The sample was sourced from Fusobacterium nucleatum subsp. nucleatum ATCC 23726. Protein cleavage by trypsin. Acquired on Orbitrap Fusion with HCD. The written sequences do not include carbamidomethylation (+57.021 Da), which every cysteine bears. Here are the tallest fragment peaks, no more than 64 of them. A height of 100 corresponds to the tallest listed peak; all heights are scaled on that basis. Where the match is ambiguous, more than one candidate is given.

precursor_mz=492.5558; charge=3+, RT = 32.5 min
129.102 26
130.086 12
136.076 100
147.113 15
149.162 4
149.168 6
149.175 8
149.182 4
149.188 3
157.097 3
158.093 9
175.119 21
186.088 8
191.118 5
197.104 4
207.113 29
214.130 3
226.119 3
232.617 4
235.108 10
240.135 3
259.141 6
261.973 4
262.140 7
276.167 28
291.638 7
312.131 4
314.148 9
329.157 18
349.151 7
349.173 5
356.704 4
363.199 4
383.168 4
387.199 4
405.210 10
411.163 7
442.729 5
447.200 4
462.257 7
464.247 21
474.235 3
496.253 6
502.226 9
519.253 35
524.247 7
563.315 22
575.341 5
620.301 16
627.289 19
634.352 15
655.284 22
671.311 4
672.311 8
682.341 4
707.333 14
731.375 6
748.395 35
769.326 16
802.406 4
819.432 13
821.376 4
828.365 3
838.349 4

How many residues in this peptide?
Residue count: 12.

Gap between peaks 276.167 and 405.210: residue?
That is a gap of 129.043, so it matches glutamate (E) (residue mass 129.043).

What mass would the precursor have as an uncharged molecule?
1474.646 Da, where the mass equals 3 times (m/z − 1.00728).

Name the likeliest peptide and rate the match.
1. GRDYYNSTNETR, 0.99

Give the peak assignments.
175.119 [y1], 276.167 [y2], 405.210 [y3], 519.253 [y4], 620.301 [y5], 707.333 [y6], 821.376 [y7], 214.130 [b2], 329.157 [b3], 655.284 [b5], 769.326 [b6], 158.093 [y1-NH3], 259.141 [y2-NH3], 387.199 [y3-H2O], 502.226 [y4-NH3], 197.104 [b2-NH3], 312.131 [b3-NH3], 838.349 [b7-H2O], 627.289 [a5], 136.076 [imm(Y)]
Looks chimeric with: YANAVTSTR [z=2] - 235.108 [b2], 349.151 [b3], 363.199 [y3], 464.247 [y4], 563.315 [y5], 634.352 [y6], 748.395 [y7], 819.432 [y8]